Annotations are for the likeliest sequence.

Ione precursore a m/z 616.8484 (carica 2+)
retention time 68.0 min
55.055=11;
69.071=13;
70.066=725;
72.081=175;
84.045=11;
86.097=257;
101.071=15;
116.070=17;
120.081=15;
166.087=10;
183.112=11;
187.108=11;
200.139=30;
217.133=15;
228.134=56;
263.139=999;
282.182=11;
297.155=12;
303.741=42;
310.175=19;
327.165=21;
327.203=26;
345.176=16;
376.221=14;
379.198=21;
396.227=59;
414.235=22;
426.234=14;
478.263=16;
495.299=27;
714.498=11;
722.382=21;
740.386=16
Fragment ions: 166.087: y(1) +F, 263.139: y(2) +P, 376.221: y(3) +I, 228.134: b(2) +QV, 327.203: b(3) +V, 414.235: b(4) +S, 310.175: b(3)-NH3, 396.227: b(4)-H2O, 740.386: b(8)-H2O, 101.071: a(1), 200.139: a(2), 187.108: int. VS, 345.176: int. SVGT, 70.066: Imm-P, 72.081: Imm-V, 84.045: Imm-Q-NH3, 86.097: Imm-L/I, 120.081: Imm-F
Putative IDs:
#1 QVVSVGTSVIPF: 99%
Calculated mass: 1231.6812 Da; Mass error: +0.8 ppm; Cleavages seen: 6 of 11; Cleavage: one end was not made by the enzyme; Residues the ladder does not order: Q1-V2, V5-V9

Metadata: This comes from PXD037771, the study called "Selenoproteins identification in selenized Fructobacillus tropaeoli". The sample was obtained from Fructobacillus tropaeoli. Sample conditions: strain: CRL 2034; material: cell-free extract; medium: MRSf; time: 24 h growth; extract: size-exclusion chromatography selenium peak fraction, trypsin digest. Digestion: trypsin. Tandem mass spectra were obtained on Q Exactive HF by means of HCD fragmentation.